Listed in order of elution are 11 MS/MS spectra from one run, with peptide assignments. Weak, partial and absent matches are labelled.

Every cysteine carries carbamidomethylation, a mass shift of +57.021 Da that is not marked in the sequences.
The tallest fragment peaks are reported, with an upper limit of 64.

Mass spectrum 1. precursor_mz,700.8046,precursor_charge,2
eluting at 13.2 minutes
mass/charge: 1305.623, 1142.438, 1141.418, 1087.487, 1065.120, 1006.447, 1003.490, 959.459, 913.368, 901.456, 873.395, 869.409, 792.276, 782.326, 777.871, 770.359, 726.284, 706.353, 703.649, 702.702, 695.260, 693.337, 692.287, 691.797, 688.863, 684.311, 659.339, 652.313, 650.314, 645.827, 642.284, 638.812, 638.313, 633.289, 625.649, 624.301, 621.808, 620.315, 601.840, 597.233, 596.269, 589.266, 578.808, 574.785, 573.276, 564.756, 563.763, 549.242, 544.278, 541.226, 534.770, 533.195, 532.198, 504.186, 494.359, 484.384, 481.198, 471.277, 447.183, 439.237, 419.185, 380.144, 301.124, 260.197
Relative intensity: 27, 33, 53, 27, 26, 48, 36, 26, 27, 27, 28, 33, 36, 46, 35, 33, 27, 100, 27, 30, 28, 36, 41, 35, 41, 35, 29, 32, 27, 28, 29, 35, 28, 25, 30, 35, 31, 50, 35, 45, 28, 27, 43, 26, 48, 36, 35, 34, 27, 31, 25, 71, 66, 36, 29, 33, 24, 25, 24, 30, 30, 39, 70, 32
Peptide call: none found

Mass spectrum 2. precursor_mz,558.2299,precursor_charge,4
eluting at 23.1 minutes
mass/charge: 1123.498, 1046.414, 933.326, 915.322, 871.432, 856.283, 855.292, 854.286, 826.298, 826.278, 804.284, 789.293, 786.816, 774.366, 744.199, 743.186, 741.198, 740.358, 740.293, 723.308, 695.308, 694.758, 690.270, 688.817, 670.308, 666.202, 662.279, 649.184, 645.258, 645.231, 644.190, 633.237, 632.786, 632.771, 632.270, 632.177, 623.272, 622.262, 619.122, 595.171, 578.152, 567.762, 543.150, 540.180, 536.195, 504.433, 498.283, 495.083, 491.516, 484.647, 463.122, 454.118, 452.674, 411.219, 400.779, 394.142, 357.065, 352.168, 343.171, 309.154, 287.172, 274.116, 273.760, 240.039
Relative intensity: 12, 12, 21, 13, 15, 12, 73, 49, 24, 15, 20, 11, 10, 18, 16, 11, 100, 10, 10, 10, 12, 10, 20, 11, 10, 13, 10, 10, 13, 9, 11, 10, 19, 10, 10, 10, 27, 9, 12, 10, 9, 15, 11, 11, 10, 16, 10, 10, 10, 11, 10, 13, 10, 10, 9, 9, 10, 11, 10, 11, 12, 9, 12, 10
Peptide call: no peptide assigned

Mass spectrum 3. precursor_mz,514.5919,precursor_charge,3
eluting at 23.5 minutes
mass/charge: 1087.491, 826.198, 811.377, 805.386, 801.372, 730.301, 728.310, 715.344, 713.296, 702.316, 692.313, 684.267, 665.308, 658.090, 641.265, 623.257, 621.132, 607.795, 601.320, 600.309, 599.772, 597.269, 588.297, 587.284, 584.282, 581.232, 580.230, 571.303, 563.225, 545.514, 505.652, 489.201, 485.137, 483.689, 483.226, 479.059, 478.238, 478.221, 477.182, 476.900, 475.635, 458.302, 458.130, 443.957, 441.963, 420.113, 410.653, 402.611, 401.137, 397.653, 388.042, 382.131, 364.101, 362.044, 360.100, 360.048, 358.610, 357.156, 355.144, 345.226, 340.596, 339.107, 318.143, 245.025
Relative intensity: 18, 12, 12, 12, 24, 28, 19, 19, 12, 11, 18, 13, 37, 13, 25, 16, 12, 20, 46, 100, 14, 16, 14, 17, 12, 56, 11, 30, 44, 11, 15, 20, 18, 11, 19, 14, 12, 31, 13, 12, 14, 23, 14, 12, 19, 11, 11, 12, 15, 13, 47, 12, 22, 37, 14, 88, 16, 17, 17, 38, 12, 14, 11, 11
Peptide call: IVDKDFSHPQMPK
Certainty: moderate
Annotated peaks: 600.309 y5 | 665.308 y11²⁺ | 571.303 b5 | 607.795 y10²⁺ | 476.900 y12³⁺ | 584.282 b10²⁺

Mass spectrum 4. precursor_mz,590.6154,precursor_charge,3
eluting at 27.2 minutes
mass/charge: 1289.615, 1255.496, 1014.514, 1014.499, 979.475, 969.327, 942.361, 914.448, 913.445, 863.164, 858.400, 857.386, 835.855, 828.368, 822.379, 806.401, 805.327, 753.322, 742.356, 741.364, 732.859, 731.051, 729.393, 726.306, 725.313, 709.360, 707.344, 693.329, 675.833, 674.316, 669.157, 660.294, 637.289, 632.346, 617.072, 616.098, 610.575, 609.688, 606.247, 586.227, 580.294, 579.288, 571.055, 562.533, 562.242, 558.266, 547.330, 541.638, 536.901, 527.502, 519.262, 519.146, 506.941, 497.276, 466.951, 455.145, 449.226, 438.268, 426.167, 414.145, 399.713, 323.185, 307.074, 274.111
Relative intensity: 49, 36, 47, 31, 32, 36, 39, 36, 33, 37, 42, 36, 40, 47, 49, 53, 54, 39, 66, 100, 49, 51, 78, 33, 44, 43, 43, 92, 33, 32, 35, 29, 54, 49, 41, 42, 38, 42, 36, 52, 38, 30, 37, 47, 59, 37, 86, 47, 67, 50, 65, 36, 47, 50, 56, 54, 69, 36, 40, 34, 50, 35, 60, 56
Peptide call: CKPPLCTN(-17.03)SPICIAR
Certainty: weak
Annotated peaks: 741.364 y13²⁺ | 729.393 y6 | 519.262 y4 | 399.713 y7-H2O²⁺ | 632.346 y5 | 857.386 b7 | 914.448 y8+i | 913.445 y8 | 1014.499 y9 | 579.288 b5-NH3

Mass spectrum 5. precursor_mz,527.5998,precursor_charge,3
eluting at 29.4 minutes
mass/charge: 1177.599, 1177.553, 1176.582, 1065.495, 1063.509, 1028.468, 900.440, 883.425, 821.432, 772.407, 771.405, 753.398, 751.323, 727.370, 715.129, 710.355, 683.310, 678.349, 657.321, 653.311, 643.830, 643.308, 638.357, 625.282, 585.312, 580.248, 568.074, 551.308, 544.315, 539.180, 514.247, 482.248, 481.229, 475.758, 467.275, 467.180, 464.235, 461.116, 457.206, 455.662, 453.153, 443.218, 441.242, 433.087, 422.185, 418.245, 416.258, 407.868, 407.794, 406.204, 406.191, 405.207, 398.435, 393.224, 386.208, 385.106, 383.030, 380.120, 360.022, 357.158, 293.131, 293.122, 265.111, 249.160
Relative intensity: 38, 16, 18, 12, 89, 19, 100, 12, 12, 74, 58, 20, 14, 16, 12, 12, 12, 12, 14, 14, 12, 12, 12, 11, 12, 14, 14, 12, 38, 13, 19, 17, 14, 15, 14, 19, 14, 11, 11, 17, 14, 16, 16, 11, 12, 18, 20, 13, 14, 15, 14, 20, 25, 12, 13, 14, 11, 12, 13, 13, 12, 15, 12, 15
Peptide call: IYQIYEGT(-18.01)SQIQR
Certainty: weak
Not ruled out: IYQIYEGTS(-18.01)QIQR (very weak)
These differ only in where the modification sits.
Annotated peaks, taking the likeliest candidate: 900.440 y8 | 1063.509 y9 | 771.405 y7 | 544.315 y4 | 405.207 b3 | 416.258 y3 | 753.398 y7-H2O | 1176.582 y10 | 249.160 a2 | 406.191 internal IYE | 386.208 y7²⁺ | 883.425 y8-NH3 | 643.830 y11-H2O²⁺

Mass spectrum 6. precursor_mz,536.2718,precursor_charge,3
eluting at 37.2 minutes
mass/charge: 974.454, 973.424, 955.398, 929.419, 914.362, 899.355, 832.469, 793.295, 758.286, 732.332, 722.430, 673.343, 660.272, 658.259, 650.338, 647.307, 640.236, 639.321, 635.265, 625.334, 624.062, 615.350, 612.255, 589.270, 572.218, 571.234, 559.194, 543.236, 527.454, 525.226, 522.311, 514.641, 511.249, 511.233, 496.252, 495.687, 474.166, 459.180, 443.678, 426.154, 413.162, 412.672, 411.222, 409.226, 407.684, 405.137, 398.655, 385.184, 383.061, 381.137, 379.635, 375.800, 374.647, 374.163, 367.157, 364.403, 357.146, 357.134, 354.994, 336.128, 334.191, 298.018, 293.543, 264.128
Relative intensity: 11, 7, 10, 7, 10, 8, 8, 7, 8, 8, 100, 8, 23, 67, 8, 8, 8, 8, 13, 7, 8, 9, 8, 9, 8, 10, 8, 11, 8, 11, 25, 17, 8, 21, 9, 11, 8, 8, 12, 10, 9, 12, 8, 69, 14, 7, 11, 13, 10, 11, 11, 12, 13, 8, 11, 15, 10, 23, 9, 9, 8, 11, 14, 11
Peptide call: SATDS(-18.01)VDVQSILPHR
Certainty: very weak
Not ruled out: SAT(-18.01)DSVDVQSILPHR (very weak); S(-18.01)ATDSVDVQSILPHR (very weak); SATD(-18.01)SVDVQSILPHR (very weak)
These differ only in where the modification sits.
Annotated peaks, taking the likeliest candidate: 722.430 y6 | 409.226 y3 | 658.259 b7 | 522.311 y4 | 357.134 b4-H2O | 525.226 b6-H2O | 543.236 b6 | 426.154 b5-H2O | 955.398 b10-NH3 | 832.469 y7-H2O

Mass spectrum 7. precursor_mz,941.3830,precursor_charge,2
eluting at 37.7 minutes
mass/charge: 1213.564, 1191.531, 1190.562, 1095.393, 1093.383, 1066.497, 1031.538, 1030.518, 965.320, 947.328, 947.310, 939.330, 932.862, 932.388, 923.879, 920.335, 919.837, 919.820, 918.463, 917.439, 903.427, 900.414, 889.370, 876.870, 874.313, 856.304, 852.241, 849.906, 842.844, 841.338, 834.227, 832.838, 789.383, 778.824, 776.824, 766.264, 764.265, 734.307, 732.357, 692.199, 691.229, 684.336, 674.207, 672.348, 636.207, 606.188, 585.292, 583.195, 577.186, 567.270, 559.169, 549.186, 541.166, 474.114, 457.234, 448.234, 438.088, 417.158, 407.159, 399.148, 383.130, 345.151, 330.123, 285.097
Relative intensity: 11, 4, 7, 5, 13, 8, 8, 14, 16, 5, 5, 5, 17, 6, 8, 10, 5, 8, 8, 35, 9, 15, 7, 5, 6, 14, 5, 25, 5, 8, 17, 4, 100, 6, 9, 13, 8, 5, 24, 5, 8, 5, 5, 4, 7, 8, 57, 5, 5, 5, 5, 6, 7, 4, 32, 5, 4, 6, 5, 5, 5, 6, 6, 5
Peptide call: EAESCDCLQGFQLTHS
Certainty: very strong
Molecular formula: C76H116N22O30S2 | Calculated mass: 1880.7669 Da | Explained intensity: 60% | Bond coverage: 12 of 15 | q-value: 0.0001
Annotated peaks: 789.383 y7 | 585.292 y5 | 917.439 y8 | 457.234 y4 | 732.357 y6 | 932.862 precursor-NH3²⁺ | 834.227 b7-H2O | 965.320 b8 | 900.414 y8-NH3 | 1030.518 y9 | 1093.383 b9 | 776.824 y13²⁺ | 841.338 y14²⁺ | 1190.562 y10 | 330.123 b3 | 932.388 precursor-H2O²⁺ | 417.158 b4 | 674.207 b6-H2O | 852.241 b7 | 876.870 y15²⁺ | 559.169 b5-H2O | 947.328 b8-H2O | 577.186 b5 | 399.148 b4-H2O | 832.838 y14-NH3²⁺

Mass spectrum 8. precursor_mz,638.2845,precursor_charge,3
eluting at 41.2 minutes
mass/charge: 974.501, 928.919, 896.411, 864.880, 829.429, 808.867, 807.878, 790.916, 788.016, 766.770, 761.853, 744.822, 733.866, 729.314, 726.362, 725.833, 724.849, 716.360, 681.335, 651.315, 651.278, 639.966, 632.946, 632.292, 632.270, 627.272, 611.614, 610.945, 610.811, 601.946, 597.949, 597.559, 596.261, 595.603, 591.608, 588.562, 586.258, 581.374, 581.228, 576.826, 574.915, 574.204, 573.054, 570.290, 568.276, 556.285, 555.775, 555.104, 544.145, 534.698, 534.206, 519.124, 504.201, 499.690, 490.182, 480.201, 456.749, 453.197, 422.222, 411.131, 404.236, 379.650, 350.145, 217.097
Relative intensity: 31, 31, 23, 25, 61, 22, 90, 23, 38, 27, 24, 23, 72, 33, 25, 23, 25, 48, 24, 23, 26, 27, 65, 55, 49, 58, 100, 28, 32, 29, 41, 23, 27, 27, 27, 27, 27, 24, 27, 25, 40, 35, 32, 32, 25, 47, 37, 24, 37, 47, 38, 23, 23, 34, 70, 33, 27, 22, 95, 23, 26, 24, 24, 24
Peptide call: GE(-18.01)MM(+15.99)DLQHGSLFFSTSK
Certainty: very weak
Not ruled out: GE(-18.01)M(+15.99)MDLQHGSLFFSTSK (very weak); GEMM(+15.99)D(-18.01)LQHGSLFFSTSK (very weak)
These differ only in where the modification sits.
Annotated peaks, taking the likeliest candidate: 422.222 y4 | 733.866 y13²⁺ | 490.182 b9-H2O²⁺ | 829.429 y7 | 632.292 precursor-H2O³⁺ | 716.360 y6 | 534.206 b10-NH3²⁺ | 555.775 y10²⁺ | 544.145 b5-H2O | 610.811 y11-H2O²⁺ | 724.849 y13-H2O²⁺

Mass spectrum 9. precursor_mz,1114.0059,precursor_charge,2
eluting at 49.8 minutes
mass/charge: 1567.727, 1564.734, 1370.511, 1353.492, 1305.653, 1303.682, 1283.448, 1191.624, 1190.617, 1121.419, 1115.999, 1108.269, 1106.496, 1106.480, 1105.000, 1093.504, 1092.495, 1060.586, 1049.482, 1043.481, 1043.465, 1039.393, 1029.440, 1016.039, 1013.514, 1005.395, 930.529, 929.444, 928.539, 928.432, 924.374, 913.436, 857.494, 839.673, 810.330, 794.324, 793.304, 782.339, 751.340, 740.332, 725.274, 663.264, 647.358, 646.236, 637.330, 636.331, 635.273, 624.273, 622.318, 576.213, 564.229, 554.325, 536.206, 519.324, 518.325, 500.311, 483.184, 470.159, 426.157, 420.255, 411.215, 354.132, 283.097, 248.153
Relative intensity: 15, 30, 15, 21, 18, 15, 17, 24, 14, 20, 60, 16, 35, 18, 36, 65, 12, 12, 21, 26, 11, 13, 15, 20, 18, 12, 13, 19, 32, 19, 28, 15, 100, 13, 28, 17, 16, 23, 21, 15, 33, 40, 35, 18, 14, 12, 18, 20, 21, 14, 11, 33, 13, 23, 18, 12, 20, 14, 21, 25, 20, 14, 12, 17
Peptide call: AANDAGYFNDEMAPIEVKTK(+43.01)
Certainty: very weak
Not ruled out: AANDAGYFNDEMAPIEVK(+43.01)TK (very weak)
These differ only in where the modification sits.
Annotated peaks, taking the likeliest candidate: 857.494 y7 | 663.264 b7 | 1105.000 precursor-H2O²⁺ | 647.358 y5 | 928.539 y8 | 1564.734 y13 | 810.330 b8 | 924.374 b9 | 782.339 a8 | 426.157 b5-NH3 | 1353.492 b13-NH3 | 483.184 b6-NH3 | 411.215 internal APIE | 928.432 y16²⁺ | 635.273 a7 | 518.325 y4 | 646.236 b7-NH3 | 793.304 b8-NH3 | 1370.511 b13 | 354.132 b4-H2O | 1039.393 b10 | 500.311 y4-H2O

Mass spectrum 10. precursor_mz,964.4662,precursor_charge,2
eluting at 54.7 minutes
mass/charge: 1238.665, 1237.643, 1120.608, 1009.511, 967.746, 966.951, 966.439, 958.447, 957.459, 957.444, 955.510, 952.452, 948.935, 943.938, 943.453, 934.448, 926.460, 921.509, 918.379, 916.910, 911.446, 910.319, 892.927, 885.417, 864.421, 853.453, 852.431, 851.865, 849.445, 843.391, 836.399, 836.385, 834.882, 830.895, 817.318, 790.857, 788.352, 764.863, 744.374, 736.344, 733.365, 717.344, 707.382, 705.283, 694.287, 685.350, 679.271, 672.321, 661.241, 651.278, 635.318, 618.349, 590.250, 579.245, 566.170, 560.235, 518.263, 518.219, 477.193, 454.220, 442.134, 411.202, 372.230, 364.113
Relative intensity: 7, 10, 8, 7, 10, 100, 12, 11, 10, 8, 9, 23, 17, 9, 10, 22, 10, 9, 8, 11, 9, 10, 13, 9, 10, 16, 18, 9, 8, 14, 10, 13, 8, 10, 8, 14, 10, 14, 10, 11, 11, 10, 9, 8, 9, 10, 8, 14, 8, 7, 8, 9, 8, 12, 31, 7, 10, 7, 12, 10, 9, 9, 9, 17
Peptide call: FDSIDNLEAAPHDIGSVK
Certainty: weak
Annotated peaks: 733.365 y14²⁺ | 788.352 b7-NH3 | 372.230 y4-H2O | 618.349 y6 | 560.235 b5-H2O

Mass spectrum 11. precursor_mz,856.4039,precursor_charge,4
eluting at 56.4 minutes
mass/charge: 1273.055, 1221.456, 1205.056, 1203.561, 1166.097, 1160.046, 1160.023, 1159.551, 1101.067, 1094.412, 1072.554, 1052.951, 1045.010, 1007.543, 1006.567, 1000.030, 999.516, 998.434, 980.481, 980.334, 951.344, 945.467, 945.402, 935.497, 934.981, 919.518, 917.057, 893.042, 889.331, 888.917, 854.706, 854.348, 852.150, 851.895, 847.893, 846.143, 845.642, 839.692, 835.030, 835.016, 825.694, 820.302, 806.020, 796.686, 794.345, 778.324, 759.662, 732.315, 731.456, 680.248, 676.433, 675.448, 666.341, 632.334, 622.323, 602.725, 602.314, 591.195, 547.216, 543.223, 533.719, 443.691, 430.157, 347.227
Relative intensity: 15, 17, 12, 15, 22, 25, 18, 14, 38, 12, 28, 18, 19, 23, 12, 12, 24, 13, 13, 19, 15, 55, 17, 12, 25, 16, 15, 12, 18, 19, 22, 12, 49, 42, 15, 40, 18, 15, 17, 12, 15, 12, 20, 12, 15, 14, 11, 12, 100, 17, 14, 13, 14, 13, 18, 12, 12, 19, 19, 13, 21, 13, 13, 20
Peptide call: KEAESCDCLQGFQ(-17.03)LTHSLGGGTGSGMGTLLISK
Certainty: very weak
Not ruled out: KEAESCDCLQ(-17.03)GFQLTHSLGGGTGSGMGTLLISK (very weak); KEAESCDCLQGFQ(-17.03)LTHSLGGGTGSGMGTLLLSK (very weak)
Annotated peaks, taking the likeliest candidate: 731.456 y7 | 852.150 precursor-NH3⁴⁺ | 851.895 precursor-H2O⁴⁺ | 934.981 y20-H2O²⁺ | 999.516 y21²⁺ | 347.227 y3 | 547.216 b9²⁺ | 980.334 b8 | 919.518 y9 | 917.057 b27³⁺ | 820.302 b7 | 935.497 y20-NH3²⁺ | 1006.567 y10 | 602.725 b10-NH3²⁺ | 602.314 y13-H2O²⁺

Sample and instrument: Digestion enzyme: trypsin. Instrument | timsTOF Pro.